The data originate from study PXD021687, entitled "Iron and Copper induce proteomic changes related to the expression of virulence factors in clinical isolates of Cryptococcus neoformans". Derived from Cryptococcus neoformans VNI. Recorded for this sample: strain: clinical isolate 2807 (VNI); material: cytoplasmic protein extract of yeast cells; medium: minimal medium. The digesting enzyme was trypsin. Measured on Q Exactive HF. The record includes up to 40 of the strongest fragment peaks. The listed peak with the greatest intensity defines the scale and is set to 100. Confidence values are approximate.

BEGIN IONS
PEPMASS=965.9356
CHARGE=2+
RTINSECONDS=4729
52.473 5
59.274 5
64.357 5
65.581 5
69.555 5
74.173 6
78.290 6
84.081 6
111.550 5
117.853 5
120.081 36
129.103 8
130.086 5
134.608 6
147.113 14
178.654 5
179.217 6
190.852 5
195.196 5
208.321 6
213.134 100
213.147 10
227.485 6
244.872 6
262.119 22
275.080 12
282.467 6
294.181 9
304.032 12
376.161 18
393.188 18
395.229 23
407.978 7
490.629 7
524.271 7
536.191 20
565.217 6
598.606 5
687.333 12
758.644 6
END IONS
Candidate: FNNC[Carbamidomethyl]GPSPQLEYETFK 0.99
Mods: carbamidomethylation on C4; Calculated monoisotopic mass: 1929.8567 Da; Precursor error: -0.0 ppm; Explained intensity: 39%; Bond coverage: 8 of 15; Species: Cryptococcus neoformans; Observed mass: 1929.857 Da; Residues the ladder does not order: F1-N2, G5-E11
Peaks accounted for: 84.081 = imm. K-NH3; 120.081 = imm. F; 129.103 = y1-H2O; 130.086 = y1-NH3; 147.113 = y1; 262.119 = b2; 294.181 = y2; 376.161 = b3; 395.229 = y3; 524.271 = y4; 536.191 = b4; 687.333 = y5